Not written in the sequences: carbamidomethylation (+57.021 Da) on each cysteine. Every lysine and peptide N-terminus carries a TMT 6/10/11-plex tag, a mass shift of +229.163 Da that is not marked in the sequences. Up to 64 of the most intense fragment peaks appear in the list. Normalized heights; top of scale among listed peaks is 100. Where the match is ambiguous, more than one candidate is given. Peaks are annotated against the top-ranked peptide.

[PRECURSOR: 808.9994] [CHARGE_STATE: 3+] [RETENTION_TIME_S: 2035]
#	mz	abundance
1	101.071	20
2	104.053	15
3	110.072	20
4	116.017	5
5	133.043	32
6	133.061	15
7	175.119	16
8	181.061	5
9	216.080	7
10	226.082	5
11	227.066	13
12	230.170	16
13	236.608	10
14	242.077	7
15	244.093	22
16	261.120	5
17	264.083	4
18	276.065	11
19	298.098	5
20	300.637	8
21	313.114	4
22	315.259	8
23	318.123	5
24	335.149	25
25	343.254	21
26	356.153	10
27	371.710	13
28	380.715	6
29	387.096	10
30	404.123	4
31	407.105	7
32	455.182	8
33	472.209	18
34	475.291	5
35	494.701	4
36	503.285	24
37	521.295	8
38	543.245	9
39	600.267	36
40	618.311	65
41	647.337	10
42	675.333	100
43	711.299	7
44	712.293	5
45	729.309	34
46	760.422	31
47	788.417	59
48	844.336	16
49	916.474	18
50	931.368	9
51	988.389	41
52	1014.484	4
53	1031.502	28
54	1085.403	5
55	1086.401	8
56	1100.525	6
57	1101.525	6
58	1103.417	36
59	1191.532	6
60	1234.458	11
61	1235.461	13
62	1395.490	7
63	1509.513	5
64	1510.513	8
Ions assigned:
ion	m/z
imm Q	101.071
imm M	104.053
imm H	110.072
imm C(cam)	133.043
y1	175.119
intact tag	230.170
y3++	236.608
QD internal	244.093
CN[Deamidated] internal	276.065
HC internal	298.098
y5++	300.637
a1	315.259
y2-NH3	318.123
y2	335.149
b1	343.254
y6-H2O++	356.153
QDC internal	404.123
DCM internal	407.105
y3-NH3	455.182
y3	472.209
a2	475.291
y9++	494.701
b2	503.285
y4	543.245
y5	600.267
b3	618.311
a4	647.337
b4	675.333
y6-H2O	711.299
y6	729.309
a5	760.422
b5	788.417
y7	844.336
b6	916.474
y8	931.368
y9	988.389
b7-NH3	1014.484
b7	1031.502
y10-H2O	1085.403
y10	1103.417
b8	1191.532
y11	1234.458
y11 isotope	1235.461
y13	1509.513
y13 isotope	1510.513
ID: LCN[Deamidated]GIQDCMDGSDEGAHCR (almost certain, 99%)
Elemental formula: C90[13C]4H150N29[15N]O37S4
Bonds covered: 18 of 18
Source protein: Prolow-density lipoprotein receptor-related protein 1 (Lrp1, G3V928)
Taxon: Rattus norvegicus
Observed mass: 2423.976 Da
Order not shown by the fragments: none

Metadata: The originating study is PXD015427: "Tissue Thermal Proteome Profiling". Taxonomy: Rattus norvegicus. Protease used: trypsin. The instrument in this experiment was Q Exactive; ions were fragmented by HCD.